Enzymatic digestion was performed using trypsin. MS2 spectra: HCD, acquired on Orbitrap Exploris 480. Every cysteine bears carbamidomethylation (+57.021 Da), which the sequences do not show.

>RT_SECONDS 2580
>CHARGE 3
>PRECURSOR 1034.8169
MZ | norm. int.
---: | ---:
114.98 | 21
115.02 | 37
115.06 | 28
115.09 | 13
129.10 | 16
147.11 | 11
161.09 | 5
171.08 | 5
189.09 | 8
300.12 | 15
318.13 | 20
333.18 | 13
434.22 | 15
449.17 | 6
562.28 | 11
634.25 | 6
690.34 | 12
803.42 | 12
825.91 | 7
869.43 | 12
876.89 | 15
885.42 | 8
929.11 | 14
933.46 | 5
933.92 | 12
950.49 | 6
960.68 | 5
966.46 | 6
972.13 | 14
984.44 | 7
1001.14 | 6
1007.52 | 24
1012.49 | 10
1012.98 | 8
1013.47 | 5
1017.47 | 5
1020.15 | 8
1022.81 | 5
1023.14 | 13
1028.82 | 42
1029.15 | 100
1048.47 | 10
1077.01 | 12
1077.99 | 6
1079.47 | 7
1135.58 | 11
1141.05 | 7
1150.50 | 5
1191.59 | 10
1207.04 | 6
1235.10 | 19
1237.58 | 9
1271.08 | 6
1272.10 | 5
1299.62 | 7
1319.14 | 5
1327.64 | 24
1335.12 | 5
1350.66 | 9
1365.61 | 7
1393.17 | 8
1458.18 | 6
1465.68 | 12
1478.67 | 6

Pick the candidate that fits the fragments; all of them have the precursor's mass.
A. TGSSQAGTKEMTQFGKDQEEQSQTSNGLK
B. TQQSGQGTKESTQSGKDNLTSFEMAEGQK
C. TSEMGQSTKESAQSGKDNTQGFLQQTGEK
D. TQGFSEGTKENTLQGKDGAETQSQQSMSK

Option: C; peptide: TSEMGQSTKESAQSGKDNTQGFLQQTGEK.

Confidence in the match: high, 99%
Fragment matches: {"precursor-NH3^3": 1029.15, "precursor-H2O^3": 1028.82, "y25^2": 1327.64, "y9": 1007.52, "b3": 318.13, "y23^2": 1235.10, "y1-H2O": 129.10, "b3-H2O": 300.12, "b17^2": 876.89, "y4": 434.22, "y26^3": 929.11, "y27^3": 972.13, "y3": 333.18, "y13": 1465.68, "y6": 690.34, "y16^2": 869.43, "y7": 803.42, "b18^2": 933.92, "y20^2": 1077.01, "y1": 147.11, "y5": 562.28, "y10": 1135.58, "b20^2": 1048.47, "y22^2": 1191.59, "y19^2": 1012.49, "y12": 1350.66, "b2": 189.09, "y26^2": 1393.17, "y21^2": 1141.05, "b10": 1079.47, "b13": 1365.61, "y15^2": 825.91, "b19^2": 984.44, "b24^2": 1271.08, "b23^2": 1207.04, "y8": 950.49, "b4": 449.17, "y28^3": 1001.14, "b28^2": 1478.67, "b6": 634.25, "y25-NH3^2": 1319.14, "b2-H2O": 171.08, "y17^2": 933.46, "a2": 161.09, "b22^2": 1150.50, "b25^2": 1335.12}